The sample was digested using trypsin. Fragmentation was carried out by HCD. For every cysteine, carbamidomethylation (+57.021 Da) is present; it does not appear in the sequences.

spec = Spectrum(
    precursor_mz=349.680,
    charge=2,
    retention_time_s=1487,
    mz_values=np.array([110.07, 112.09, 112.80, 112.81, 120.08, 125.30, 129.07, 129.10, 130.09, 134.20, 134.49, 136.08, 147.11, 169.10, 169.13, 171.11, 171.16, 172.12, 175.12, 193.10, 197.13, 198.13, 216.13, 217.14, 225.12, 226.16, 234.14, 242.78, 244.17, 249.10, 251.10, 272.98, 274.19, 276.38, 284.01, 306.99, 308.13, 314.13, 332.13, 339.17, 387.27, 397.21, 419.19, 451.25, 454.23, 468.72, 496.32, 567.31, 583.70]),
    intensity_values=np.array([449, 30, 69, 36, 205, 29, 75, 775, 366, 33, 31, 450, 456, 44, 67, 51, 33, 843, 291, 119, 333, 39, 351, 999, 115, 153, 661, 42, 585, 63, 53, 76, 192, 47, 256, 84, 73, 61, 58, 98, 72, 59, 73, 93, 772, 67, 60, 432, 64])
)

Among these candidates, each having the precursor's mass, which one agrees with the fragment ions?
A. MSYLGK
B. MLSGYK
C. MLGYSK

Answer C: MLGYSK.

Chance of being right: 99%
Annotated peaks:
* 129.10 = y1-H2O
* 130.09 = y1-NH3
* 136.08 = Imm-Y
* 147.11 = y1
* 171.11 = LG internal
* 216.13 = y2-H2O
* 217.14 = a2
* 234.14 = y2
* 251.10 = YS internal
* 308.13 = GYS internal
* 397.21 = y3
* 454.23 = y4
* 567.31 = y5